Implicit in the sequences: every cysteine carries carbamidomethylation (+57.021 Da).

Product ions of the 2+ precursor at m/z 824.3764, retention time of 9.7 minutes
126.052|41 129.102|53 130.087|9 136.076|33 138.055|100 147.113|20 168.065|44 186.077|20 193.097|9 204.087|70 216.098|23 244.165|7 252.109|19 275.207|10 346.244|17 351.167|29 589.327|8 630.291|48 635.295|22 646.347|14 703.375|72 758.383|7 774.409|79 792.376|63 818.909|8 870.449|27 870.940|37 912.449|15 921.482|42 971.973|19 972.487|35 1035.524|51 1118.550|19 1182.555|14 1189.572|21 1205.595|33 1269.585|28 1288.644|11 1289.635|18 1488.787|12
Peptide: TGGYSM[+15.9949]NFAGGGGEAKK, firm, 99%
Formula: C69H106N20O25S | Theoretical neutral mass: 1646.7359 Da | Matched intensity: 51% | Protein: Tetratricopeptide repeat protein 1 (SMACR_03750, A0A8S8ZH66) | Species: Sordaria macrospora | Observed mass: 1646.738 Da
Peak identities:
- y1, 147.113
- y2, 275.207
- y3, 346.244
- y6, 589.327
- y7, 646.347
- y8, 703.375
- y9, 774.409
- y10, 921.482
- y11, 1035.524
- y12, 1182.555
- y13, 1269.585
- y13++, 635.295
- b3, 216.098
- y1-H2O, 129.102
- y1-NH3, 130.087
- y12-CH4SO, 1118.550
- y13-CH4SO, 1205.595
- prec-CH4SO++, 792.376
- imm. Y, 136.076

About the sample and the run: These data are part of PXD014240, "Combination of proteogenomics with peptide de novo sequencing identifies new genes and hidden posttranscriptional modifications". The specimen is from Sordaria macrospora. Conditions of this sample: strain: R19027 (wild type); genotype: wild type; genome: PRJNA391581; material: mycelium; time: 7 days; medium: BMM liquid medium; method: trypsin digestion, pH 8. Protease for the digest: trypsin.